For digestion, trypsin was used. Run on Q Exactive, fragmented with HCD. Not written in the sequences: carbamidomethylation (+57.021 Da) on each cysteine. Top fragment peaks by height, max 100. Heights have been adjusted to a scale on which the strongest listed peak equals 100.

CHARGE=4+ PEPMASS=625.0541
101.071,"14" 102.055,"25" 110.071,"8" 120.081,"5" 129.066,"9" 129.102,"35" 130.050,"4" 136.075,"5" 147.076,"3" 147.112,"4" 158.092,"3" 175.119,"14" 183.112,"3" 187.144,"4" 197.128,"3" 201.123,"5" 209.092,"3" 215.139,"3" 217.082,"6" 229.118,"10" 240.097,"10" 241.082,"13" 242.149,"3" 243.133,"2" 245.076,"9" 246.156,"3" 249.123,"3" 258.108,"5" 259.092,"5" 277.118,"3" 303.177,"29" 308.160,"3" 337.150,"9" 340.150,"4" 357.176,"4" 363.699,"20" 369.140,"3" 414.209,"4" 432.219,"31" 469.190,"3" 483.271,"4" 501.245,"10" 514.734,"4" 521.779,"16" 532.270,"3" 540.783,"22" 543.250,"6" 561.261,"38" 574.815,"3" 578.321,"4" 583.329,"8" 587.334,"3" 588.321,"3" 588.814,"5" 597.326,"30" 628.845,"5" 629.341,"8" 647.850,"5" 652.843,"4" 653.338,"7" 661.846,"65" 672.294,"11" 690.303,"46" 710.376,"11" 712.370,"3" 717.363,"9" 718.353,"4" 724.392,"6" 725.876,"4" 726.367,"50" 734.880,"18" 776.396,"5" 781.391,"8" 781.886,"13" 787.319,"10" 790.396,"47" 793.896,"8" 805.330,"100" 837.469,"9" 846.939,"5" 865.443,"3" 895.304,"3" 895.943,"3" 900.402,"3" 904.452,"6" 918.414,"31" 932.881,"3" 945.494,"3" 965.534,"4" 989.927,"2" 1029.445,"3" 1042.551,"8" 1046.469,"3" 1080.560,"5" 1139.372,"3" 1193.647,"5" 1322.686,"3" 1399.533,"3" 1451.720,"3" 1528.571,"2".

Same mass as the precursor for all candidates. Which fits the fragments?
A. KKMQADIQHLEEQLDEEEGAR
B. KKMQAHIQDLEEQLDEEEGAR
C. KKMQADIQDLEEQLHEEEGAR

KKMQAHIQDLEEQLDEEEGAR, labeled B. b and y ions with a match: 22 for A, 26 for B and 9 for C.

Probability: 0.99
Assignments: y7 805.330 | b11++ 661.846 | b12++ 726.367 | b13++ 790.396 | y6 690.303 | y5 561.261 | b2++ 129.102 | y8 918.414 | y4 432.219 | b10++ 597.326 | y3 303.177 | Imm-E 102.055 | b9++ 540.783 | Imm-Q 101.071 | y1 175.119 | b13-NH3++ 781.886 | internal EE-H2O 241.082 | y6-H2O 672.294 | internal EQ-H2O 240.097 | internal DL 229.118 | y7-H2O 787.319 | internal DE 245.076 | internal GA 129.066 | b7 837.469 | b12-H2O++ 717.363 | b13-H2O++ 781.391 | Imm-H 110.071 | b11-NH3++ 653.338 | b6 724.392 | internal DE-CO 217.082 | y5-H2O 543.250 | b15++ 904.452 | internal EE 259.092 | internal DL-CO 201.123 | b10 1193.647 | internal EQ 258.108 | b14++ 846.939 | b10-NH3++ 588.814 | b9 1080.560 | b8++ 483.271 | internal IQD 357.176 | b8 965.534 | b11-H2O++ 652.843 | y4-H2O 414.209 | y9-H2O++ 514.734 | y8-H2O 900.402 | b15-NH3++ 895.943 | b11 1322.686 | b10-H2O++ 588.321 | y1-NH3 158.092 | b5 587.334 | b12 1451.720 | y9-NH3 1029.445 | b9-NH3++ 532.270 | internal LE-CO 215.139 | y2 246.156 | y9 1046.469 | internal IQ 242.149 | internal LE 243.133